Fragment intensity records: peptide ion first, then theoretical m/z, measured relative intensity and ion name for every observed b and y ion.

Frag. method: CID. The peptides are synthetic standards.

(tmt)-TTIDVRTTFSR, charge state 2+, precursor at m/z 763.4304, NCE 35
-----
331.218/3 = b1
432.266/2 = b2
433.746/5 = y7++
458.277/1 = b6++
510.267/2 = y4
545.350/4 = b3
598.325/3 = y10++
611.315/5 = y5
632.859/2 = b9++
660.377/100 = b4
676.375/12 = b10++
866.484/54 = y7
915.546/3 = b6
981.511/3 = y8
1094.595/1 = y9
1195.643/1 = y10
1351.742/6 = b10
-----

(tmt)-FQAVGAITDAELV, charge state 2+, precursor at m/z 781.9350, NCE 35
-----
360.213/5 = y3
377.239/11 = b1
505.297/11 = b2
546.277/11 = y5
576.334/21 = b3
647.325/32 = y6
675.403/68 = b4
732.424/90 = b5
760.409/53 = y7
803.461/68 = b6
888.467/26 = y9
916.545/100 = b7
987.536/5 = y10
1017.593/37 = b8
1058.573/5 = y11
1132.620/26 = b9
1186.631/5 = y12
1203.657/11 = b10
1332.700/47 = b11
-----

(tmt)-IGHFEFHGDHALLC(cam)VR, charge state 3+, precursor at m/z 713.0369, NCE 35
-----
269.171/4 = b3++
274.187/5 = y2
330.697/1 = y5++
342.705/5 = b4++
343.254/8 = b1
366.215/1 = y6++
400.276/10 = b2
407.226/23 = b5++
434.218/29 = y3
480.761/21 = b6++
492.258/2 = y8++
520.769/23 = y9++
537.335/25 = b3
547.302/28 = y4
549.290/35 = b7++
577.801/27 = b8++
589.298/56 = y10++
635.314/100 = b9++
660.386/56 = y5
662.833/97 = y11++
684.403/21 = b4
727.354/4 = y12++
731.423/56 = y6
739.362/39 = b11++
795.904/37 = b12++
800.888/15 = y13++
813.446/80 = b5
852.446/30 = b13++
868.482/82 = y7
869.418/46 = y14++
897.928/12 = y15++
932.462/22 = b14++
960.514/50 = b6
983.509/41 = y8
1040.531/62 = y9
1097.573/17 = b7
1154.594/2 = b8
1177.589/11 = y10
1269.621/22 = b9
1324.658/5 = y11
1453.700/2 = y12
-----

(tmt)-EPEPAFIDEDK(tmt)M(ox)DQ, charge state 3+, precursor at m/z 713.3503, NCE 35
-----
262.103/8 = y2
359.213/5 = b1
383.702/1 = y4++
409.139/14 = y3
441.215/5 = y5++
505.737/8 = y6++
563.250/19 = y7++
585.308/24 = b3
619.792/32 = y8++
682.361/9 = b4
693.326/26 = y9++
728.845/2 = y10++
753.398/36 = b5
766.397/14 = y4
777.371/4 = y11++
841.893/4 = y12++
865.456/100 = b11++
881.424/29 = y5
890.419/3 = y13++
900.466/62 = b6
938.974/83 = b12++
996.487/40 = b13++
1010.466/11 = y6
1013.551/23 = b7
1125.493/21 = y7
1128.578/6 = b8
1238.577/2 = y8
1257.620/2 = b9
-----

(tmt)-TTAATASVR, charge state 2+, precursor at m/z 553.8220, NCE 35
-----
175.119/63 = y1
267.156/1 = y5++
274.187/9 = y2
331.218/39 = b1
338.193/12 = y7++
361.219/11 = y3
388.717/10 = y8++
432.257/35 = y4
503.303/43 = b3
533.304/34 = y5
574.340/53 = b4
604.341/34 = y6
675.387/80 = b5
746.425/53 = b6
776.426/100 = y8
833.457/89 = b7
932.525/63 = b8
-----

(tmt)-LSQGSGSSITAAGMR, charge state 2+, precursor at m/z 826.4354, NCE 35
-----
306.159/3 = y2
343.254/40 = b1
360.197/1 = y7++
363.181/4 = y3
430.286/28 = b2
434.218/11 = y4
447.229/6 = y9++
505.255/16 = y5
519.256/1 = y11++
547.767/3 = y12++
558.345/31 = b3
606.303/25 = y6
611.796/3 = y13++
615.366/17 = b4
655.312/2 = y14++
702.398/28 = b5
719.387/10 = y7
759.420/27 = b6
806.419/18 = y8
846.452/15 = b7
893.451/10 = y9
933.484/27 = b8
950.472/21 = y10
1037.504/28 = y11
1046.568/25 = b9
1094.526/79 = y12
1147.616/20 = b10
1218.653/16 = b11
1222.584/27 = y13
1289.690/18 = b12
1309.616/100 = y14
1346.711/11 = b13
1477.752/14 = b14
-----

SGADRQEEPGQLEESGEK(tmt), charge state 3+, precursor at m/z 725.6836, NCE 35
-----
331.125/2 = b4
372.667/3 = b7++
376.276/27 = y1
389.711/1 = y5++
454.232/2 = y6++
485.715/2 = b9++
487.226/4 = b5
505.318/27 = y2
510.774/8 = y7++
514.226/2 = b10++
562.340/52 = y3
574.803/3 = y8++
578.255/33 = b11++
603.314/3 = y9++
615.284/5 = b6
634.797/55 = b12++
649.372/51 = y4
651.841/100 = y10++
699.318/75 = b13++
744.327/12 = b7
763.840/55 = b14++
778.414/33 = y5
780.883/4 = y12++
807.356/57 = b15++
835.866/11 = b16++
844.912/2 = y13++
873.370/87 = b8
900.388/39 = b17++
907.457/25 = y6
922.963/4 = y14++
970.422/1 = b9
1020.541/11 = y7
1027.444/2 = b10
1155.503/12 = b11
1205.621/1 = y9
1268.587/6 = b12
1397.629/2 = b13
-----

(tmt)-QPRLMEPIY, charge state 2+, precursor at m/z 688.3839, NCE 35
-----
295.165/3 = y2
358.229/20 = b1
362.737/3 = b4++
392.218/11 = y3
428.257/9 = b5++
461.247/2 = y7++
492.779/92 = b6++
521.261/1 = y4
541.305/66 = b7++
597.847/100 = b8++
611.383/3 = b3
652.301/3 = y5
724.467/3 = b4
855.507/7 = b5
921.486/1 = y7
984.550/29 = b6
1018.539/40 = y8
1194.687/4 = b8
-----

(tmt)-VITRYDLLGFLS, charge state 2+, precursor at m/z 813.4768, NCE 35
-----
329.239/4 = b1
442.323/2 = b2
489.285/29 = b6++
543.370/2 = b3
545.827/8 = b7++
602.369/14 = b8++
630.879/31 = b9++
649.392/2 = y6
699.471/3 = b4
704.414/100 = b10++
760.956/95 = b11++
764.419/2 = y7
862.535/1 = b5
977.562/10 = b6
1083.583/1 = y9
1090.646/5 = b7
1184.631/4 = y10
1203.730/7 = b8
1260.751/7 = b9
1297.715/10 = y11
1407.820/7 = b10
-----

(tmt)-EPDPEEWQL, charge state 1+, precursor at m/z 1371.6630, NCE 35
-----
456.266/1 = b2
571.292/100 = b3
797.388/12 = b5
801.378/19 = y6
926.430/32 = b6
1013.457/39 = y8
1112.510/26 = b7
1240.568/43 = b8
-----

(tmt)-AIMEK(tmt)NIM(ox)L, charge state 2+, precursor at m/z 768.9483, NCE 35
-----
301.207/16 = b1
392.221/1 = y3
414.291/17 = b2
516.320/14 = b5++
545.332/11 = b3
573.341/65 = b6++
618.848/1 = y8++
629.883/100 = b7++
674.374/23 = b4
703.401/56 = b8++
863.522/13 = y5
992.565/8 = y6
1031.632/5 = b5
1123.605/14 = y7
1145.675/5 = b6
1236.689/10 = y8
1258.759/6 = b7
-----

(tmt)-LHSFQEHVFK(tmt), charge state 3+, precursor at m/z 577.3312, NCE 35
-----
343.254/3 = b1
376.276/12 = y1
380.239/12 = y4++
421.740/6 = b5++
444.761/1 = y5++
480.313/4 = b2
486.261/14 = b6++
508.790/2 = y6++
523.344/95 = y2
554.790/100 = b7++
567.345/4 = b3
604.325/39 = b8++
622.413/37 = y3
625.840/3 = y8++
677.859/8 = b9++
694.370/7 = y9++
714.414/6 = b4
759.471/9 = y4
842.472/8 = b5
888.514/2 = y5
971.515/21 = b6
-----